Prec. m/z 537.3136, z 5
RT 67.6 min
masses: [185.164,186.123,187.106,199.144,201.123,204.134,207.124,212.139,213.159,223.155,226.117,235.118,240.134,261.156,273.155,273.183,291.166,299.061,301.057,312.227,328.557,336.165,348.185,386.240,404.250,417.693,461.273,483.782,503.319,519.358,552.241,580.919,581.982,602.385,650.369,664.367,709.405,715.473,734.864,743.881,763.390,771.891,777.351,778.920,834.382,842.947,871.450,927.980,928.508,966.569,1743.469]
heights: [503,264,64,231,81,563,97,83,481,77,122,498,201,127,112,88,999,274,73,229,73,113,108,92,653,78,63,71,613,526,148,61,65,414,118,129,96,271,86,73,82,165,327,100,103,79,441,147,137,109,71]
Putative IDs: {"AK[+57.0215]PHTIFLPQHIDADLILVVLSGK": "20%", "AKPH[+57.0215]TIFLPQHIDADLILVVLSGK": "5%", "AKPHTIFLPQH[+57.0215]IDADLILVVLSGK": "5%"}
Same sequence; the site is what is uncertain.
Matched peaks, taking the likeliest candidate: {"int. LV-CO": 185.164, "y2-H2O": 186.123, "y2-NH3": 187.106, "int. VV": 199.144, "int. LS": 201.123, "y2": 204.134, "int. PH-CO": 207.124, "int. LV": 213.159, "int. PQ": 226.117, "int. PH": 235.118, "b2-NH3": 240.134, "y3-H2O": 273.155, "y3": 291.166, "int. LVV": 312.227, "int. PHT": 336.165, "y4-H2O": 386.240, "y4": 404.250, "y5": 503.319, "y6": 602.385, "b11²⁺": 664.367, "int. PHTIFL": 709.405, "y7": 715.473, "b15²⁺": 871.450}

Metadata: Digestion enzyme: trypsin. Fragmentation | HCD.